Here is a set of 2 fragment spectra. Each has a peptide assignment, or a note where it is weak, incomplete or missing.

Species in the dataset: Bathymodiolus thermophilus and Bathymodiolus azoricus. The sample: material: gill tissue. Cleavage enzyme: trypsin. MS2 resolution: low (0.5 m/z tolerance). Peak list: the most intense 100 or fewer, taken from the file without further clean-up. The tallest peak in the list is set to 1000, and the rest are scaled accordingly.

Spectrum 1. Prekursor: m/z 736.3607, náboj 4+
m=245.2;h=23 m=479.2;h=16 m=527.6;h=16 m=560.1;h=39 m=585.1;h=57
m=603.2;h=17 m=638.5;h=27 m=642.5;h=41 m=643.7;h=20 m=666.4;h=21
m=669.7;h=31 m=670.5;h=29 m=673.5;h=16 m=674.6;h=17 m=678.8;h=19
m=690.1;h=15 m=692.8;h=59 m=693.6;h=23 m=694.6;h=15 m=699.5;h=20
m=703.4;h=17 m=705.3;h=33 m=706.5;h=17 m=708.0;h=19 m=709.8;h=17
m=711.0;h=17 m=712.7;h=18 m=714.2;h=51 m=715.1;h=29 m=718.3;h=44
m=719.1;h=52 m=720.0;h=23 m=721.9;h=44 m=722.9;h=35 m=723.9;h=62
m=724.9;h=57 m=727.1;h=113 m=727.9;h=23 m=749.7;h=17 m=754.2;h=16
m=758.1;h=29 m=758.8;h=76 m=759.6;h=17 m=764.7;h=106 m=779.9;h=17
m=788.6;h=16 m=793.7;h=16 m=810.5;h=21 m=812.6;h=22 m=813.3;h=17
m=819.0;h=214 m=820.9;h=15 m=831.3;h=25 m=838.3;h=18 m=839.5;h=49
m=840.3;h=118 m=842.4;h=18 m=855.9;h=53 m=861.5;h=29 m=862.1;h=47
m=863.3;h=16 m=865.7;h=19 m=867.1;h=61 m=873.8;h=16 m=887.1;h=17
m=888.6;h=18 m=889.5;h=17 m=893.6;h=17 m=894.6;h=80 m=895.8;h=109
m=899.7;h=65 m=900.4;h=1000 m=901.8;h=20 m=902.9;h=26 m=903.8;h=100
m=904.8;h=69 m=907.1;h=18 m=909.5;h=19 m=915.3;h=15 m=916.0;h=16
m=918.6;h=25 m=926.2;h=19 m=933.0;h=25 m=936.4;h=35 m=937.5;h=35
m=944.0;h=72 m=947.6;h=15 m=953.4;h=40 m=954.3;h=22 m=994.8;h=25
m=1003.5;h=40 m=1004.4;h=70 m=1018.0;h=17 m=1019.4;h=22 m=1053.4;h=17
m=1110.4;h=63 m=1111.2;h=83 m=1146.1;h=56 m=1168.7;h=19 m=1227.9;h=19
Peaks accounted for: 699.5 y6, 812.6 y7, 840.3 y14^2+, 903.8 y15^2+, 953.4 y16^2+, 1146.1 y21^2+, 764.7 y21^3+, 819.0 y22^3+, 900.4 y24^3+, 245.2 b2, 936.4 b9, 895.8 y15-NH3^2+
Sequence: LMDEYAGGVTVQYMTN[Deamidated]DKLLNMGLHK (prob. 0.50); LMDEYAGGVTVQYMTNDKLLN[Deamidated]MGLHK (prob. 0.35); LMDEYAGGVTVQ[Deamidated]YMTNDKLLNMGLHK (prob. 0.05)
These differ only in where the modification sits.
Precursor neutral mass: 2941.414 Da

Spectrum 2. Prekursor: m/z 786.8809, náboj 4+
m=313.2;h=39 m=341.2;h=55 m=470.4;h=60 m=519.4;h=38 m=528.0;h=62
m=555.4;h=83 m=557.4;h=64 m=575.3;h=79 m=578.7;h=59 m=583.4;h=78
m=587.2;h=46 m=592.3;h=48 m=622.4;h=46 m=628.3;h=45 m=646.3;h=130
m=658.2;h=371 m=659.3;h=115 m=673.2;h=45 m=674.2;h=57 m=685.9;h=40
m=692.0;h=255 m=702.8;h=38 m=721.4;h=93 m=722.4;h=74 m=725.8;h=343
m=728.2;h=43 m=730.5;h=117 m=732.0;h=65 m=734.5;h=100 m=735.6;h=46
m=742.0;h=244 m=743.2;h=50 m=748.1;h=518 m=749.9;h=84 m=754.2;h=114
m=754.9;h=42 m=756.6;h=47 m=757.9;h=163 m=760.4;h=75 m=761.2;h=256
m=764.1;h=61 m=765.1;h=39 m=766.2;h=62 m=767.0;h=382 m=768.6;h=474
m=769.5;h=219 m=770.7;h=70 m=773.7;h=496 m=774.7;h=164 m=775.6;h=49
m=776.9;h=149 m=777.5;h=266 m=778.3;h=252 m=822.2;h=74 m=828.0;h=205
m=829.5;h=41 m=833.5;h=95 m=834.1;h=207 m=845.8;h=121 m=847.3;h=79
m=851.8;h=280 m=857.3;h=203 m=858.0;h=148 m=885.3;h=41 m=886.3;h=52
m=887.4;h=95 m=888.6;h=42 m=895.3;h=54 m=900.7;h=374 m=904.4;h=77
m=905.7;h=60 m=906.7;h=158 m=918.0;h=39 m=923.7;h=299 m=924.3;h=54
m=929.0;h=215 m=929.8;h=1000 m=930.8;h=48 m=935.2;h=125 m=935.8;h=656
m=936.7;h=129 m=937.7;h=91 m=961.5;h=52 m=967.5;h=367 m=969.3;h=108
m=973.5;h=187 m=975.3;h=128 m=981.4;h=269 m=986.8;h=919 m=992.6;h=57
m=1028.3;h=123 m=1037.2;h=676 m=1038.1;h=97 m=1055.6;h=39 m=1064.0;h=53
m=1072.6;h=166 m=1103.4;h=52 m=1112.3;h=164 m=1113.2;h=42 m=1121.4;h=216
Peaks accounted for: 857.3 y15^2+, 900.7 y16^2+, 929.0 y17^2+, 986.8 y18^2+, 658.2 y18^3+, 1037.2 y19^2+, 692.0 y19^3+, 1121.4 y21^2+, 748.1 y21^3+, 767.0 y22^3+, 906.7 y26^3+, 935.8 y27^3+, 341.2 b4, 575.3 b6, 646.3 b7, 760.4 b8, 847.3 b9, 904.4 b10, 981.4 b29^3+, 628.3 b7-H2O, 887.4 b10-NH3, 973.5 a11 or y28^3+, 1072.6 b12 or y20^2+
Sequence: GGILSM[Oxidation]ANSGPATN[Deamidated]GSQFFITHTATPHLDGK (prob. 0.90); GGILSM[Oxidation]ANSGPATNGSQ[Deamidated]FFITHTATPHLDGK (prob. 0.05)
These differ only in where the modification sits.
Chemical formula: C136H210N38O46S | Share of listed intensity explained: 39% | Bonds covered: 13 of 30 | Precursor neutral mass: 3143.494 Da